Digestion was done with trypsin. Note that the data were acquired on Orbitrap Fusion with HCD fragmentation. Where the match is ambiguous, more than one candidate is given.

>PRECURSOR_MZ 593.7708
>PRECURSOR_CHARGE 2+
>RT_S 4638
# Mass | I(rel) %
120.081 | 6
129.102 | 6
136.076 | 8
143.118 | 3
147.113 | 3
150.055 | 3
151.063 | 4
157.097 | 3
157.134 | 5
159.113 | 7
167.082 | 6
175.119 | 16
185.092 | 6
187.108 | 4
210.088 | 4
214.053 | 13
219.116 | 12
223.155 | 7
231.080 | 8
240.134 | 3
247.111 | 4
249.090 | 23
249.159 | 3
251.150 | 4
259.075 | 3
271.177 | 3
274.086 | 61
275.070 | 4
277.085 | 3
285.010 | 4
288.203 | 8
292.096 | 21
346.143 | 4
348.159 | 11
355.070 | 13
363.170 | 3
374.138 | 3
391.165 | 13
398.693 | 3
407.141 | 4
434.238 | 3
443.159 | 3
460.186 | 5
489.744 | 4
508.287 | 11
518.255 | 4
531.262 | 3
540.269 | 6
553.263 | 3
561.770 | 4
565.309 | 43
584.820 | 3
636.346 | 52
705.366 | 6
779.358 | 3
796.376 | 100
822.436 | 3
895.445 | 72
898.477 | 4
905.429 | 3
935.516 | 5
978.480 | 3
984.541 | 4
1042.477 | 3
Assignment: (+43.01)-TM(+15.99)VC(+57.02)AGGYIR
Confidence in the match: high, 90%
Modifications: carbamylation on the N-terminus, oxidation on M2 and carbamidomethylation on C4
Monoisotopic mass: 1185.5271 Da
Precursor error: -0.0 ppm
Intensity explained: 66%
Backbone bonds with an ion: 8 of 9
Observed mass: 1185.527 Da
Explained peaks:
y7: 796.376
y8: 895.445
b2-18: 274.086
y6: 636.346
y5: 565.309
b2: 292.096
y1: 175.119
b3: 391.165
int(M(+15.99)V-28): 219.116
y4: 508.287
imm. Y: 136.076
y2: 288.203
int(M(+15.99)V): 247.111
precursor-64^2: 561.770
int(M(+15.99)VC(+57.02)): 407.141
y7^2: 398.693
y9-64: 978.480
a3: 363.170
y2-17: 271.177
y3-17: 434.238
y9: 1042.477